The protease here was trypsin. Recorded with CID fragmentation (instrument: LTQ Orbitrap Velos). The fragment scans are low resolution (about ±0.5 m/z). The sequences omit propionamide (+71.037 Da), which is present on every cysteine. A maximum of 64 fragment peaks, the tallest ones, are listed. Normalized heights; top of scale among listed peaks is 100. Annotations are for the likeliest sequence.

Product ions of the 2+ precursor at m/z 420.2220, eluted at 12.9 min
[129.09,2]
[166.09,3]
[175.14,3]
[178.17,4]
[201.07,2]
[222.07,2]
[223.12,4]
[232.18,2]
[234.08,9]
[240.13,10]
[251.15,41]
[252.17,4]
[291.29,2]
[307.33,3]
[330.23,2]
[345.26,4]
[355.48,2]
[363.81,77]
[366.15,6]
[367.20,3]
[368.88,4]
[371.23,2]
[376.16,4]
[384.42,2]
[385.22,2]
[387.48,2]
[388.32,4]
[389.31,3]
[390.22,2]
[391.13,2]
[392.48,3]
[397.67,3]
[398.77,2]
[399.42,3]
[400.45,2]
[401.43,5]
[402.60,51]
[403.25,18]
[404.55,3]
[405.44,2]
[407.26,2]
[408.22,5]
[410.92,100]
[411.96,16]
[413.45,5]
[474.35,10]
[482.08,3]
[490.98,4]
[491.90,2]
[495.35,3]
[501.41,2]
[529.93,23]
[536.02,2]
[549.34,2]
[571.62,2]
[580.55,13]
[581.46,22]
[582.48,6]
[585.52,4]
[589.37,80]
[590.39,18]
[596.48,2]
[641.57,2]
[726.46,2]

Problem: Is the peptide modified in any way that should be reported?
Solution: None.

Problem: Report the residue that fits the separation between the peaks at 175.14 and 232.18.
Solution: Observed 57.04, residue mass 57.02, matched to glycine (G).

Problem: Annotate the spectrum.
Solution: [(175.14, "y(1)+"), (223.12, "a(2)+"), (232.18, "y(2)+"), (251.15, "b(2)+"), (345.26, "y(3)+"), (363.81, "y(6)++"), (366.15, "b(3)+"), (410.92, "precursor-H2O++"), (474.35, "y(4)+"), (495.35, "b(4)+"), (589.37, "y(5)+"), (590.39, "y(5)+ 13C")]

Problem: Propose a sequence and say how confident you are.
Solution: LHDELGR (0.99)

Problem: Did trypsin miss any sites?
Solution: No.

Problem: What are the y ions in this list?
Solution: y1, y2, y3, y4, y5 and y6.

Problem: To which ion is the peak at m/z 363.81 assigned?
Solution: The identity of the m/z 363.81 peak is y(6)++: the last 6 residues (HDELGR), charge 2+.